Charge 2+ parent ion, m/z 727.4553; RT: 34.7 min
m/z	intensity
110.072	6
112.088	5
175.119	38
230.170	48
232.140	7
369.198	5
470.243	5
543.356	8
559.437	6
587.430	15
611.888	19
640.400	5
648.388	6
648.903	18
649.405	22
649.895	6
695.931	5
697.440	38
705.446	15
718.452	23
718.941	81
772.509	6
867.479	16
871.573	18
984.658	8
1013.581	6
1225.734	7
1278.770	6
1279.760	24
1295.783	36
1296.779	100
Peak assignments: 175.119 (y1+), 232.140 (y2+), 369.198 (y3+), 470.243 (y4+), 867.479 (y8+), 587.430 (b1+), 772.509 (b3+), 871.573 (b4+), 984.658 (b5+), 543.356 (b6++), 611.888 (b7++), 640.400 (b8++), 559.437 (a1+), 718.452 (precursor-H2O++), 718.941 (precursor-NH3++), 110.072 (imm H), 112.088 (imm R-NH3), 230.170 (tag ion)
Ranking:
1. [TMT6plex]-K[TMT6plex]QGVLTHGR | firm
Modifications: a TMT 6/10/11-plex tag on the N-terminus and a TMT 6/10/11-plex tag on K1
Chemical formula: C58[13C]8H114N18[15N]2O16
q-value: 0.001
Residues whose order the peaks leave open: Q2-G3

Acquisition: The analysed material came from Mus musculus. FACS-sorted Lin- Sca1- Kit+ cells; RIPA lysis, methanol-chloroform precipitation, TCEP/iodoacetamide, trypsin; TMT 6-plex labelling, offline C18 reversed-phase fractionation into 10 pools; nanoLC C18, Q Exactive Plus, top-20 DDA HCD. Sample conditions: material: bone marrow myeloid progenitor cells (Lineage- Sca1- Kit+); genotypes mixed: control (Elp3 floxed) and Elp3-deficient (Elp3 floxed vav-iCre), 3 each. The protein sample was treated with trypsin for digestion.